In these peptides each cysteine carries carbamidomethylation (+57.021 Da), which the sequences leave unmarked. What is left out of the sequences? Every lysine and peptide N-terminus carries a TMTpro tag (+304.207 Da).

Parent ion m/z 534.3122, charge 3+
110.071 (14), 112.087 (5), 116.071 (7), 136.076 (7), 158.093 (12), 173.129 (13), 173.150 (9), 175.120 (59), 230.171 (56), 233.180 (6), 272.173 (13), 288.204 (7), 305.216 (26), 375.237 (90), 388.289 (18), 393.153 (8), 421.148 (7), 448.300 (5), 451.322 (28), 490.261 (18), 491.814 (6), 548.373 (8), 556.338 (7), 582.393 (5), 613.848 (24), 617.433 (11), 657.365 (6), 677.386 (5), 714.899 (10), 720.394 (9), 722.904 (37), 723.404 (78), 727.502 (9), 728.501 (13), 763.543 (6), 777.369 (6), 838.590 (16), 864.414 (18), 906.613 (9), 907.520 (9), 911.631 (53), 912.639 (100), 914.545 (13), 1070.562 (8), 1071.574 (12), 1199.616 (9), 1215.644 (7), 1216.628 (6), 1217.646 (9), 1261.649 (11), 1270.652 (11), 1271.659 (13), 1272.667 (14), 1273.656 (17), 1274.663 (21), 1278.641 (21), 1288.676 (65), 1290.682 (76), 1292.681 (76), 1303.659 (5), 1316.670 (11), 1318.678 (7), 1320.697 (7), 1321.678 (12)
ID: KSASEDSIR (very high)
Calculated mass: 1599.9077 Da; Precursor mass error: +4.4 ppm; Share of listed intensity explained: 23%; Backbone bonds with an ion: 8 of 8; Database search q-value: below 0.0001; Source protein: Sodium channel protein type 2 subunit alpha (Scn2a, B1AWN6); Organism: Mus musculus; Measured neutral mass: 1599.915 Da
Fragment assignments:
m/z 375.237: y3
m/z 175.120: y1
m/z 305.216: intact tag
m/z 613.848: b6^2
m/z 490.261: y4
m/z 864.414: y8
m/z 158.093: y1-NH3
m/z 288.204: y2
m/z 556.338: b5^2
m/z 777.369: y7
m/z 657.365: b7^2
m/z 491.814: b4^2
m/z 448.300: b3^2
m/z 112.087: Imm-R-NH3

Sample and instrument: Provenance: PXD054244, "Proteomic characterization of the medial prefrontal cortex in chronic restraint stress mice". Sample species: Mus musculus. Recorded for this sample: material: medial prefrontal cortex. The digesting enzyme was trypsin. Acquired on Orbitrap Fusion Lumos.